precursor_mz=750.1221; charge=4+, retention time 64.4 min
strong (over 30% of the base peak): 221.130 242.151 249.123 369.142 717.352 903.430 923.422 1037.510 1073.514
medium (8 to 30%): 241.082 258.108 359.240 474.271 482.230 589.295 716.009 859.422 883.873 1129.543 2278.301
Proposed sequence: QEQLQLINNQLREEDDKWQDDLAR (prob. 0.90)
Modifications: none | Intensity explained: 48% | Cleavages seen: 7 of 23 | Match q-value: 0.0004 | Source protein: LIM and calponin homology domains-containing protein 1 (LIMCH1, Q9UPQ0) | Position in protein: 347-370 | Species: Homo sapiens | Neutral mass: 2996.459 Da | Order not fixed by the main ion series: Q1-E2, Q3-L6, I7-K17, L22-R24
What each peak is:
- b3-NH3, 369.142
- y7, 903.430
- y6, 717.352
- int. QL, 242.151
- y4, 474.271
- b2-NH3, 241.082
- y3, 359.240
- y18++, 1129.543
- y5, 589.295
- b2, 258.108

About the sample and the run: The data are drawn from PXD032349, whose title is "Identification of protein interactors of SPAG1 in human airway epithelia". Sample source (organism): Homo sapiens. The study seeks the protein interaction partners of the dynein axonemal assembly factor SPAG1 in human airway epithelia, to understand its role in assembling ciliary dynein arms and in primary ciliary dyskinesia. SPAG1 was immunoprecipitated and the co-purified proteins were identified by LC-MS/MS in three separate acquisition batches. Proteins were digested with trypsin. Spectra were acquired by HCD fragmentation; the instrument was Q Exactive HF.